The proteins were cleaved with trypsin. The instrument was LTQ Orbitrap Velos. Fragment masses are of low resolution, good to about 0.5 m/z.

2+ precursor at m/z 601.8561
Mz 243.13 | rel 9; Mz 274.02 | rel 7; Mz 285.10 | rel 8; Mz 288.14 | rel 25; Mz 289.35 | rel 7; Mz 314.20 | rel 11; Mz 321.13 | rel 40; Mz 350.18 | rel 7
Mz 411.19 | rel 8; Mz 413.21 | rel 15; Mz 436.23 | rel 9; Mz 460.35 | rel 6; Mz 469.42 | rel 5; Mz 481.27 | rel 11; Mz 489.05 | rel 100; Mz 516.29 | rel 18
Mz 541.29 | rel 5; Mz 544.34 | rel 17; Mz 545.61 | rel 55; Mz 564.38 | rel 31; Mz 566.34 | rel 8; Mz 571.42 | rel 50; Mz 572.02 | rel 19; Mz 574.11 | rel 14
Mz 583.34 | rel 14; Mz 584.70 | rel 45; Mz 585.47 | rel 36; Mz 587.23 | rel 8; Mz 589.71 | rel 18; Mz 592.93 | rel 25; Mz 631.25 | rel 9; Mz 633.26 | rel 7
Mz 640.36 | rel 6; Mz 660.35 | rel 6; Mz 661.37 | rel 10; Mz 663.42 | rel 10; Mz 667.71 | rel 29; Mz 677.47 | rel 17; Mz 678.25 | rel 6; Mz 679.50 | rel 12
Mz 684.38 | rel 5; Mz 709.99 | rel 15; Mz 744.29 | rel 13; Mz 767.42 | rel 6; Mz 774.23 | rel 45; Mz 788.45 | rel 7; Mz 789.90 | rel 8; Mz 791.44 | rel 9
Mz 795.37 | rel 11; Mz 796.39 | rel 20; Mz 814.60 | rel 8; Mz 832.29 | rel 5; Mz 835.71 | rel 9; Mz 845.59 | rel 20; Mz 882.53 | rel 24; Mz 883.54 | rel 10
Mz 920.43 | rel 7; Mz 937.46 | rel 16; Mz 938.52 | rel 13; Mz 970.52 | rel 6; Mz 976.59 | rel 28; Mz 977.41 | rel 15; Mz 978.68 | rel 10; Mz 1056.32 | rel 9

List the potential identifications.
* LLGELLKDSSK (99%)

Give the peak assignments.
489.05 (y9++), 545.61 (y10++), 321.13 (y3), 564.38 (y5), 976.59 (y9), 592.93 (parent-H2O++), 882.53 (b8), 677.47 (y6), 413.21 (b4), 977.41 (y9 iso1), 883.54 (b8 iso1), 436.23 (y4), 460.35 (y8++), 660.35 (y6-NH3), 767.42 (b7)